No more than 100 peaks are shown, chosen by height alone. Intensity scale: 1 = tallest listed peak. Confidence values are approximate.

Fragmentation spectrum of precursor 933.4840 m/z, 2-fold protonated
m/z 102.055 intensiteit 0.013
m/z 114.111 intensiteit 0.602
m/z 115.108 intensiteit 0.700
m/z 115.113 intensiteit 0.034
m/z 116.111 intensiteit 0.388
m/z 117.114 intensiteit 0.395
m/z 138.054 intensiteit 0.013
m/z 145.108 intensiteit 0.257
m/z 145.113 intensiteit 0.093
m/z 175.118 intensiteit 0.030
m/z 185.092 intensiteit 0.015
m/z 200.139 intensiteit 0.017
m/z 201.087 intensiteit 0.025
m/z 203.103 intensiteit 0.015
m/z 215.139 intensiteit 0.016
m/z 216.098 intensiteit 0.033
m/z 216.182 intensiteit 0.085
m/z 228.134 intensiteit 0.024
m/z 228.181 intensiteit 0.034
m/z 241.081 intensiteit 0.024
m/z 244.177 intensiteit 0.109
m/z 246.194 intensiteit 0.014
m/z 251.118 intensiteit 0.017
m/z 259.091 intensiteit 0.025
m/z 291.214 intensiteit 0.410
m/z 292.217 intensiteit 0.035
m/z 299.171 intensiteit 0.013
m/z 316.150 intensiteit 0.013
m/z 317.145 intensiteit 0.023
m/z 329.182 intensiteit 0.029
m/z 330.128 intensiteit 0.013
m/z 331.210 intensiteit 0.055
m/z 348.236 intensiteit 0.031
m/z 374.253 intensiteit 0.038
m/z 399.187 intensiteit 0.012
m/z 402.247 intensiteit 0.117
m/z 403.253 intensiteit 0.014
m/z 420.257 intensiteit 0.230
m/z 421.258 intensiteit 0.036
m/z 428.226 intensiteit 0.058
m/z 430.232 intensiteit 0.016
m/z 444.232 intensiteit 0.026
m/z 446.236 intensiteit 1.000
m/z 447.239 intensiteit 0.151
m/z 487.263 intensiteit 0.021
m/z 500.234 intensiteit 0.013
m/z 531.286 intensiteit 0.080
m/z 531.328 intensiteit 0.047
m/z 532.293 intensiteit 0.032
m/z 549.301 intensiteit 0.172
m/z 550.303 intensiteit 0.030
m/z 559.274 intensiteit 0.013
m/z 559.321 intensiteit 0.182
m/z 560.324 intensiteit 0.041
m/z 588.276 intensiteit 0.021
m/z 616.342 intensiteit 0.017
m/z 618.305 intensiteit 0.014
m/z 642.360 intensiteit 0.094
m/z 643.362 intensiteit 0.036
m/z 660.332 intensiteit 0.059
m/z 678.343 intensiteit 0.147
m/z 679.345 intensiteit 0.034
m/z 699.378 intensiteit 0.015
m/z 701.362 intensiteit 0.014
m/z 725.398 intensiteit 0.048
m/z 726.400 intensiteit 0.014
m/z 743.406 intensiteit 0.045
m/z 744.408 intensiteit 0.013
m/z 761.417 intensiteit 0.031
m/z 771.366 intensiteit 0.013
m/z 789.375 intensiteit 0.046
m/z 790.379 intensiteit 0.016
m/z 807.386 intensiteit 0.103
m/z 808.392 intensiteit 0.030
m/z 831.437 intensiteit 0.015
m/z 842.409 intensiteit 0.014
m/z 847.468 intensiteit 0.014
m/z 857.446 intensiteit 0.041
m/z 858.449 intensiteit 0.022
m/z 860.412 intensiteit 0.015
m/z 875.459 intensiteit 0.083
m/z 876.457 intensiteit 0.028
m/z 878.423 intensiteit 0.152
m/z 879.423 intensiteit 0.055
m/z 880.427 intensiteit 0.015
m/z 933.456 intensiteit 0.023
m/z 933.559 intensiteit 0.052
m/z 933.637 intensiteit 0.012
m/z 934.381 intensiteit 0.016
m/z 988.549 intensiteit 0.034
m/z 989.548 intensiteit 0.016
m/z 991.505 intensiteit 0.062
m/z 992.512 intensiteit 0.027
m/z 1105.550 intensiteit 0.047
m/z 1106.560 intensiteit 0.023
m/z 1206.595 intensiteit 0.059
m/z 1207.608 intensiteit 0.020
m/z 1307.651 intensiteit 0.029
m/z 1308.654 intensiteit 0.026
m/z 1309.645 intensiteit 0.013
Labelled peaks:
| m/z | ion |
|---|---|
| 102.055 | immonium E |
| 114.111 | tag reporter |
| 115.108 | tag reporter |
| 115.113 | tag reporter |
| 116.111 | tag reporter |
| 117.114 | tag reporter |
| 145.108 | cleaved tag |
| 185.092 | int. TT-H2O |
| 200.139 | int. NL-CO |
| 201.087 | int. AE |
| 203.103 | int. TT |
| 215.139 | int. LT |
| 216.098 | int. TN |
| 216.182 | a1+ |
| 228.134 | int. NL |
| 241.081 | int. EE-H2O |
| 244.177 | b1+ |
| 259.091 | int. EE |
| 291.214 | y1+ |
| 292.217 | y1+ iso1 |
| 299.171 | int. NLA |
| 316.150 | int. SDL |
| 317.145 | int. TTN |
| 329.182 | int. TNL |
| 330.128 | int. AEE |
| 331.210 | b2+ |
| 402.247 | y2-H2O+ |
| 403.253 | y2-H2O+ iso1 |
| 420.257 | y2+ |
| 421.258 | y2+ iso1 |
| 428.226 | b3-H2O+ |
| 430.232 | int. LTTN |
| 446.236 | b3+ |
| 447.239 | b3+ iso1 |
| 531.286 | y3-H2O+ |
| 531.328 | a4+ |
| 532.293 | y3-H2O+ iso1 |
| 549.301 | y3+ |
| 550.303 | y3+ iso1 |
| 559.321 | b4+ |
| 560.324 | b4+ iso1 |
| 642.360 | b5-H2O+ |
| 643.362 | b5-H2O+ iso1 |
| 660.332 | y4-H2O+ |
| 678.343 | y4+ |
| 679.345 | y4+ iso1 |
| 743.406 | b6-H2O+ |
| 744.408 | b6-H2O+ iso1 |
| 761.417 | b6+ |
| 789.375 | y5-H2O+ |
| 790.379 | y5-H2O+ iso1 |
| 807.386 | y5+ |
| 808.392 | y5+ iso1 |
| 847.468 | a7+ |
| 857.446 | b7-H2O+ |
| 858.449 | b7-H2O+ iso1 |
| 860.412 | y6-H2O+ |
| 875.459 | b7+ |
| 876.457 | b7+ iso1 |
| 878.423 | y6+ |
| 879.423 | y6+ iso1 |
| 880.427 | y6+ iso2 |
| 988.549 | b8+ |
| 989.548 | b8+ iso1 |
| 991.505 | y7+ |
| 992.512 | y7+ iso1 |
| 1105.550 | y8+ |
| 1106.560 | y8+ iso1 |
| 1206.595 | y9+ |
| 1207.608 | y9+ iso1 |
| 1307.651 | y10+ |
| 1308.654 | y10+ iso1 |
Rank 1: (itraq4)-VSDLTTNLAEEEEK(itraq4) - 0.99
Chemical formula: C73[13C]6H132N18[15N]2O31
Calculated mass: 1864.9509 Da
Explained intensity: 91%
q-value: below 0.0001
Species: Mus musculus
Precursor neutral mass: 1864.953 Da
Stretches of unproven order: none

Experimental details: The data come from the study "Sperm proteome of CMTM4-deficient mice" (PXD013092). Source species: Mus musculus. Sample details: material: sperm; itraq mix: Cmtm4 knockout and wild type. The proteins were cleaved with trypsin. Instrument: Q Exactive.